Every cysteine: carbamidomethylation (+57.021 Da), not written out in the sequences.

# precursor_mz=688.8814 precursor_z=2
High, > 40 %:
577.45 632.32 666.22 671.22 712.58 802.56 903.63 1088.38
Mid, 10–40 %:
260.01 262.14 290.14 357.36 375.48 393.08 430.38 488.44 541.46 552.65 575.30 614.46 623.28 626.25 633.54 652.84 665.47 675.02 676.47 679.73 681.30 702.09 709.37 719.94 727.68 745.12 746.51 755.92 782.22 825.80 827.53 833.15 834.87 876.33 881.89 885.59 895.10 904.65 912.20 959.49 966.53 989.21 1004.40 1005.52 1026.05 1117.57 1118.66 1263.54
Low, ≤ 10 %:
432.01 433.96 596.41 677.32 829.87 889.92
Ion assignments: 262.14 = y2 +SR; 488.44 = y4 +LL; 632.32 = y6 +GS; 802.56 = y8 +GL; 903.63 = y9 +T; 1004.40 = y10 +T; 1117.57 = y11 +L; 260.01 = b2 +VC; 575.30 = y5 or b5; 679.73 = parent-H2O²⁺; 904.65 = y9 13C; 1005.52 = y10 13C; 1118.66 = y11 13C
Candidates, best first: {"VCLTTGLGSLLSR": "firm"}
Mods: only the fixed ones | Precursor error: -0.8 ppm | Share of listed intensity explained: 29% | Bond coverage: 7 of 12 | Precursor neutral mass: 1375.748 Da | Order not shown by the fragments: V1-C2, G6-L7, G8-S9, S12-R13

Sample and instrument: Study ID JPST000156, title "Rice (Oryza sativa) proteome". Organism: Oryza sativa. Sample details: material: undifferentiated cultured cells; extract: tryptic digest. Protein digestion was performed with trypsin. Spectra from LTQ Orbitrap. Expect fragment mass errors of up to 0.5 m/z.